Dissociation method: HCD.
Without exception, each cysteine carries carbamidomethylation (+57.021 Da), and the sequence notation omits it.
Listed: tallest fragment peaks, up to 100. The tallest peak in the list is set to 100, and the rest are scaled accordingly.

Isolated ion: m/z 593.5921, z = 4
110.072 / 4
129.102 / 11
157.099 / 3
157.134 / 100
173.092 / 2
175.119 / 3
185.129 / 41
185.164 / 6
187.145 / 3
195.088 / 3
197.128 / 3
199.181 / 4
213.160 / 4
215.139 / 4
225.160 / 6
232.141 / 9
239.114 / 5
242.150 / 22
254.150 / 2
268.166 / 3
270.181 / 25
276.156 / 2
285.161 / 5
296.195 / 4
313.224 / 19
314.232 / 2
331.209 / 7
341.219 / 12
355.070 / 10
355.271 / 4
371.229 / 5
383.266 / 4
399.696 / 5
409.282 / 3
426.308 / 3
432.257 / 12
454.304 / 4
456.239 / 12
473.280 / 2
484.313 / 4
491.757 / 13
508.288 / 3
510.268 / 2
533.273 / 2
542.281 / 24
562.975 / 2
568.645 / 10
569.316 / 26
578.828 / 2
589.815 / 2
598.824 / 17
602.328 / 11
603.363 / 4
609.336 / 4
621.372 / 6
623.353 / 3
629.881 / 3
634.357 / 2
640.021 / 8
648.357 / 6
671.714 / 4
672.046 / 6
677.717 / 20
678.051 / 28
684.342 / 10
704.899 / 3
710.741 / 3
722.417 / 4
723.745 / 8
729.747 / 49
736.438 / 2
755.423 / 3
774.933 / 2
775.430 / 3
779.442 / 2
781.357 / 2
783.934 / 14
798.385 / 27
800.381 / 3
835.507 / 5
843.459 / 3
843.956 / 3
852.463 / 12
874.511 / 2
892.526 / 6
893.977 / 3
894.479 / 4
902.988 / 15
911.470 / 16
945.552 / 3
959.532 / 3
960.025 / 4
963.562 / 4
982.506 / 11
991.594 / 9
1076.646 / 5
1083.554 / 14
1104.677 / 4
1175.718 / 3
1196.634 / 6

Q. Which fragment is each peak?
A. H immonium (110.072) | int(GV-CO) (129.102) | int(GV) (157.099) | a2 (157.134) | int(TA) (173.092) | y1 (175.119) | b2 (185.129) | int(VL-CO) (185.164) | int(IT-CO) (187.145) | int(HG) (195.088) | int(IT-H2O) (197.128) | int(VL) (213.160) | int(IT) (215.139) | y2 (232.141) | int(TH) (239.114) | b3 (242.150) | int(LGV) (270.181) | y5-H2O(2+) (276.156) | y5(2+) (285.161) | a4 (313.224) | y3 (331.209) | b4 (341.219) | int(GTLV) (371.229) | int(LGVL) (383.266) | y7(2+) (399.696) | a5 (426.308) | y4 (432.257) | b5 (454.304) | y8(2+) (456.239) | b10-H2O(2+) (473.280) | y9(2+) (491.757) | y10-H2O(2+) (533.273) | y10(2+) (542.281) | y16(3+) (568.645) | y5 (569.316) | y11-H2O(2+) (589.815) | y11(2+) (598.824) | y17(3+) (602.328) | y18(3+) (640.021) | y12(2+) (648.357) | y19(3+) (677.717) | y19(3+) 13C (678.051) | y6 (684.342) | y13(2+) (704.899) | y20(3+) (710.741) | y21(3+) (729.747) | y14(2+) (755.423) | y15-H2O(2+) (774.933) | y15-H2O(2+) 13C (775.430) | y7-NH3 (781.357) | y15(2+) (783.934) | y7 (798.385) | b17-H2O(2+) (835.507) | y16-H2O(2+) (843.459) | y16-NH3(2+) (843.956) | y16(2+) (852.463) | y17-H2O(2+) (893.977) | y17-NH3(2+) (894.479) | y17(2+) (902.988) | y8 (911.470) | b10-H2O (945.552) | y18(2+) (959.532) | b10 (963.562) | y9 (982.506) | b11 (1076.646) | y10 (1083.554) | b12 (1175.718) | y11 (1196.634)

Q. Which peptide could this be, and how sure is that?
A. ALGVLITHGTLVITALNN[Deamidated]HTVGR
Certainty: confident

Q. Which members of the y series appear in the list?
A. y1, y2, y3, y4, y5, y6, y7, y8, y9, y10, y11, y12, y13, y14, y15, y16, y17, y18, y19, y20 and y21.

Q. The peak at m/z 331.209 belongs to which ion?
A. Ion y3 is the peak at m/z 331.209: the last 3 residues (VGR), charge 1+.

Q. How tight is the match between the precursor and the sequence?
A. Theoretical m/z 593.5919; mass error +0.4 ppm.